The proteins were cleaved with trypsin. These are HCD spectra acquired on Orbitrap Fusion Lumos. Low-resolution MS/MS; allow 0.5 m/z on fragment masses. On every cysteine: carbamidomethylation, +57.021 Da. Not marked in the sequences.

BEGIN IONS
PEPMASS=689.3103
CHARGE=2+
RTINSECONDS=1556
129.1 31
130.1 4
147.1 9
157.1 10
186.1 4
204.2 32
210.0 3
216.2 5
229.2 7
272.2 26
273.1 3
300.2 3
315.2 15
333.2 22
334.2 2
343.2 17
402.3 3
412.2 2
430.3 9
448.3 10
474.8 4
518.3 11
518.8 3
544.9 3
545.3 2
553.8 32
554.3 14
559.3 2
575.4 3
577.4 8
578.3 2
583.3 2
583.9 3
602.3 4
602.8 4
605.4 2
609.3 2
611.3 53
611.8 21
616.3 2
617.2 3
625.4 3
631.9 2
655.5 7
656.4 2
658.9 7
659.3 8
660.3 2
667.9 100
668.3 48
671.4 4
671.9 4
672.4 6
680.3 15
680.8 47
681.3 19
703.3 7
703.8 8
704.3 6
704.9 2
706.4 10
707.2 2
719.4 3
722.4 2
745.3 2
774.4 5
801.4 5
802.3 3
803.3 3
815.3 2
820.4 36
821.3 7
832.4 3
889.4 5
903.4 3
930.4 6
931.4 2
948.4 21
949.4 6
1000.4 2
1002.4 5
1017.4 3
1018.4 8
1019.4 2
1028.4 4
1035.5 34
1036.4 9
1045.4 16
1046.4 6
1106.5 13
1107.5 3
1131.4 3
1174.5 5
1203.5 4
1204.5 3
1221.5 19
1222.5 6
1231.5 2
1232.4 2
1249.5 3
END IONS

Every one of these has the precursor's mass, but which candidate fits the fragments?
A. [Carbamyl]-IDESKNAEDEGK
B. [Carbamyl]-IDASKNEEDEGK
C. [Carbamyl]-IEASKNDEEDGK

It is B, [Carbamyl]-IDASKNEEDEGK.

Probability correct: 0.85
Peaks accounted for:
147.1 y1
204.2 y2
333.2 y3
448.3 y4
577.4 y5
706.4 y6
820.4 y7
948.4 y8
1035.5 y9
518.3 y9²⁺
1106.5 y10
553.8 y10²⁺
1221.5 y11
611.3 y11²⁺
157.1 b1
272.2 b2
343.2 b3
430.3 b4
672.4 b6
801.4 b7
1045.4 b9
1174.5 b10
1231.5 b11
186.1 y2-H2O
559.3 y5-H2O
1018.4 y9-NH3
412.2 b4-H2O
1028.4 b9-NH3
129.1 a1
315.2 a3 or y3-H2O
680.3 precursor-H2O²⁺
578.3 y5 iso1
707.2 y6 iso1
821.3 y7 iso1
949.4 y8 iso1
1019.4 y9-NH3 iso1
1036.4 y9 iso1
1046.4 b9 iso1
1107.5 y10 iso1
1222.5 y11 iso1
1232.4 b11 iso1